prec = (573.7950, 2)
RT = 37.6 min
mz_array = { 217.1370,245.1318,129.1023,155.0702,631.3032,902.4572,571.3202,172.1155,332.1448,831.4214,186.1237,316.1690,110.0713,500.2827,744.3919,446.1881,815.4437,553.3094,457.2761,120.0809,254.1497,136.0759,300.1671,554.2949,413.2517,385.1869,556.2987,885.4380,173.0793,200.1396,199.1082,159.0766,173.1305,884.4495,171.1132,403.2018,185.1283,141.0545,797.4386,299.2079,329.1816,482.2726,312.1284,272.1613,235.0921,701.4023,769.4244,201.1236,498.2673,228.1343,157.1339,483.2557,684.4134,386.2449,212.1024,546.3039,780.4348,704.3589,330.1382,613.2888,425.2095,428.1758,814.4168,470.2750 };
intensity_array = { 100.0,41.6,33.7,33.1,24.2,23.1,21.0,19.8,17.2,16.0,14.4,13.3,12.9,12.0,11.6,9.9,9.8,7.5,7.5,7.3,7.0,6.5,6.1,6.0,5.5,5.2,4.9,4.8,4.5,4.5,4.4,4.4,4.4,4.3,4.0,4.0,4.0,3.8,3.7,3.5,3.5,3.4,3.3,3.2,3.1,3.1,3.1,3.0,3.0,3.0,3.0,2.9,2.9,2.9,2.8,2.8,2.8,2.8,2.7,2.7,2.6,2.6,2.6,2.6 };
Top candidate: MLASLGKNPTD (confidence 0.99)
Mods: none
Theoretical neutral mass: 1145.5751 Da
Mass error: +0.3 ppm
Intensity explained: 61%
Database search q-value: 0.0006
Measured neutral mass: 1145.575 Da
Stretches of unproven order: M1-L2, G6-K7, T10-D11
Assignments: 157.13 LA-CO internal, 159.08 AS internal, 171.11 LG internal, 185.13 LA internal, 186.12 GK internal, 199.11 PT internal, 201.12 SL internal, 212.10 NP internal, 217.14 a2, 235.09 y2, 245.13 b2, 254.15 LAS-H2O internal, 272.16 LAS internal, 299.21 LGK internal, 300.17 GKN internal, 316.17 b3, 329.18 ASLG internal, 332.14 y3, 385.19 b4-H2O, 403.20 b4, 413.25 LGKN internal, 428.18 y4-H2O, 446.19 y4, 613.29 y6-H2O, 631.30 y6, 701.40 b7, 744.39 y7, 797.44 b8-H2O, 815.44 b8, 831.42 y8, 884.45 y9-H2O, 885.44 y9-NH3, 902.46 y9

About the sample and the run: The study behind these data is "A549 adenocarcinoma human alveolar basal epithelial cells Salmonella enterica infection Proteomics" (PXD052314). Organisms in this study: Escherichia coli and Homo sapiens. The sample: strain: A549; material: cells. The peptides were measured without protease digestion. Precursors were fragmented using HCD; instrument: Orbitrap Exploris 480.